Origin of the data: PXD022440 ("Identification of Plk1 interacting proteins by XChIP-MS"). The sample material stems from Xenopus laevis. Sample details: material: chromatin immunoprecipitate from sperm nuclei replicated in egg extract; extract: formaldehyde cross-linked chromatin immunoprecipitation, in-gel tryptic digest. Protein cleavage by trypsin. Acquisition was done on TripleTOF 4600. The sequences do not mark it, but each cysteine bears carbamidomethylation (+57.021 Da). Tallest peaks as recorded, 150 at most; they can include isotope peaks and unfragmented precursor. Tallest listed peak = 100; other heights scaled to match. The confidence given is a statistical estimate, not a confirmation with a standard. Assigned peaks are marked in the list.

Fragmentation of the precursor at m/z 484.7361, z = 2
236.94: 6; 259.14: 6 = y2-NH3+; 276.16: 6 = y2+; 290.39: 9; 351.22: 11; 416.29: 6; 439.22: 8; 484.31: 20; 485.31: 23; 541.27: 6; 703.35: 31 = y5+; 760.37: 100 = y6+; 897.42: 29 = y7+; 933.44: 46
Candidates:
1. AHGYTYTR, 0.99
PTMs: none
Monoisotopic mass: 967.4512 Da
Cleavages seen: 4 of 7
Precursor neutral mass: 967.458 Da
Residues whose order the peaks leave open: Y4-Y6, T7-R8